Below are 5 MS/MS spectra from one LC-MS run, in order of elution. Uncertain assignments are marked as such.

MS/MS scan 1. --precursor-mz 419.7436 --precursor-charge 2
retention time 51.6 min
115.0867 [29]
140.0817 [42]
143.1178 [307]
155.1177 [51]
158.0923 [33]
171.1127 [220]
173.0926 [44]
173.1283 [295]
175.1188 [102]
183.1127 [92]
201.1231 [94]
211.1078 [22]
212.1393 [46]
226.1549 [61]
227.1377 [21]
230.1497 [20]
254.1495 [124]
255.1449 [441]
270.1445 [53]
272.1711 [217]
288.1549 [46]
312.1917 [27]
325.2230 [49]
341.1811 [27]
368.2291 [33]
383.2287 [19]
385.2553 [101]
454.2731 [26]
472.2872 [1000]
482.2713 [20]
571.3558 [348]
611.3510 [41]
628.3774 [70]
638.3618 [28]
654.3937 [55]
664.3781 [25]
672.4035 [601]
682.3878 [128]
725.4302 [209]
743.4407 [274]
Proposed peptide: VGPPELAR - speculative, 25%; else QLPDLPR - speculative, 15%
The fragments do not clearly separate these candidates.
Peaks accounted for (top candidate): 158.0923 y1-NH3, 175.1188 y1, 226.1549 a3, 254.1495 b3, 664.3781 b7, 682.3878 y6

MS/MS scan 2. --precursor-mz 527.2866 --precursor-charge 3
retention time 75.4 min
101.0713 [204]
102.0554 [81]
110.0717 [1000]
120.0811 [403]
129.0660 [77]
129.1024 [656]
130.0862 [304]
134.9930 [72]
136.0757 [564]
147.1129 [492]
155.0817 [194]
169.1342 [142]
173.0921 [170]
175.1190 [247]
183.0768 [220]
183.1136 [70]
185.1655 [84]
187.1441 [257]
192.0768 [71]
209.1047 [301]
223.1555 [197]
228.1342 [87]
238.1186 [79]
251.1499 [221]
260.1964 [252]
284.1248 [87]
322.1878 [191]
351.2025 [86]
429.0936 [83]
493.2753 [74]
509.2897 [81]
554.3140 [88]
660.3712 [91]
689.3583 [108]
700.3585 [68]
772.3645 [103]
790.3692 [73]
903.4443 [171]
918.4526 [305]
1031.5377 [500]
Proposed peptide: AGVLAHLEEERDLK - good, 95%
Modified residues: none | Elemental formula: C68H114N20O23 | Residues the ladder does not order: A1-G2, L4-H6, E10-D12
Peaks accounted for: 101.0713 a2, 102.0554 imm(E), 110.0717 imm(H), 129.0660 b2, 129.1024 y1-H2O, 130.0862 y1-NH3, 147.1129 y1, 228.1342 b3, 260.1964 y2, 322.1878 LAH internal, 660.3712 y5, 918.4526 y7, 1031.5377 y8

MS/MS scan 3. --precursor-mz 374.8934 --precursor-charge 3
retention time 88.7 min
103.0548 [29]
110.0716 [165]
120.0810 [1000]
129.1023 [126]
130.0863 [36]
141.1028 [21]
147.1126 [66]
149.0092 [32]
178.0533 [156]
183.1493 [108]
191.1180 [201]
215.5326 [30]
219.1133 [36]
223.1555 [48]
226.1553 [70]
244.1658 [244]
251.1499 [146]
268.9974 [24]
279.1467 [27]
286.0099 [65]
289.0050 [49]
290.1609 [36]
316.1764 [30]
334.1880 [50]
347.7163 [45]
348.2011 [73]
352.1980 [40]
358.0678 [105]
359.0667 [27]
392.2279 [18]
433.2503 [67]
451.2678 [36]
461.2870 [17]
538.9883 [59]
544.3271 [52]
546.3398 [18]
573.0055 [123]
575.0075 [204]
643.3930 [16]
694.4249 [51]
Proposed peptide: FAPIHLTVPK - fair, 65%
Peaks accounted for: 110.0716 imm(H), 120.0810 imm(F), 129.1023 y1-H2O, 130.0863 y1-NH3, 147.1126 y1, 191.1180 a2, 219.1133 b2, 223.1555 IH-CO internal, 226.1553 y2-H2O, 244.1658 y2, 251.1499 IH internal, 334.1880 HLT-H2O internal, 347.7163 y6++, 348.2011 PIH internal, 352.1980 HLT internal, 451.2678 HLTV internal, 461.2870 PIHL internal, 694.4249 y6

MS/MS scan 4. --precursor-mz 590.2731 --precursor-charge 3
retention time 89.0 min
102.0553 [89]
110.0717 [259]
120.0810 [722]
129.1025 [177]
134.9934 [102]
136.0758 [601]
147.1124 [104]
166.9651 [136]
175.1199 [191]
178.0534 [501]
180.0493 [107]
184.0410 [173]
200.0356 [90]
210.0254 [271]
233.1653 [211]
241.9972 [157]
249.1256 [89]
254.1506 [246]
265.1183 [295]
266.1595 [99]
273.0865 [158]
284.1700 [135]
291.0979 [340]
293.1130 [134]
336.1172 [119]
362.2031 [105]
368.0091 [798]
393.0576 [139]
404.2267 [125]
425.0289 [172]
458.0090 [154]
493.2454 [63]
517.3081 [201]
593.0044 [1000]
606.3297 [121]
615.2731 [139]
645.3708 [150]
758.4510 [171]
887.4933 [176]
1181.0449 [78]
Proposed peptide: IFTSDADFSGITDDHK - fair, 75%
Peaks accounted for: 110.0717 imm(H), 120.0810 imm(F), 129.1025 y1-H2O, 147.1124 y1, 233.1653 a2, 266.1595 y2-H2O, 284.1700 y2, 362.2031 b3, 615.2731 y5

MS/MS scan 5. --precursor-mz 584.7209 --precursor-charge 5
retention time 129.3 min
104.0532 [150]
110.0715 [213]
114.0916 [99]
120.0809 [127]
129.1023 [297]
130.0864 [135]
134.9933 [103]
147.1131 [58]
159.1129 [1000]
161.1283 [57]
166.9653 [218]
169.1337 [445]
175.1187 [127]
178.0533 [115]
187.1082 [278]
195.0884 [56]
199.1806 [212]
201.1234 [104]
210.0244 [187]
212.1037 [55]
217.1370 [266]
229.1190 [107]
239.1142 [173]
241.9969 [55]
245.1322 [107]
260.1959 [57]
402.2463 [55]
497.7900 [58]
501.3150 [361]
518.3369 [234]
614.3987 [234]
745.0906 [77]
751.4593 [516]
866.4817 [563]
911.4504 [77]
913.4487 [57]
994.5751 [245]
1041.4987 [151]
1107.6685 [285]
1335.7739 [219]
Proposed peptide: SVLMQENRPTSIDILDLKDHIVNIR - good, 90%
Modified residues: none | Elemental formula: C126H215N37O40S | Residues the ladder does not order: S1-V2, L3-I14, L15-D16, N23-I24
Peaks accounted for: 104.0532 imm(M), 110.0715 imm(H), 159.1129 a2, 175.1187 y1, 187.1082 b2, 201.1234 SI internal, 217.1370 LM-CO internal, 229.1190 ID internal, 245.1322 LM internal, 402.2463 y3, 497.7900 y8++, 501.3150 y4, 614.3987 y5, 751.4593 y6, 866.4817 y7, 994.5751 y8, 1107.6685 y9, 1335.7739 y11

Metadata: The sample was digested using trypsin. Which instrument? Q Exactive HF.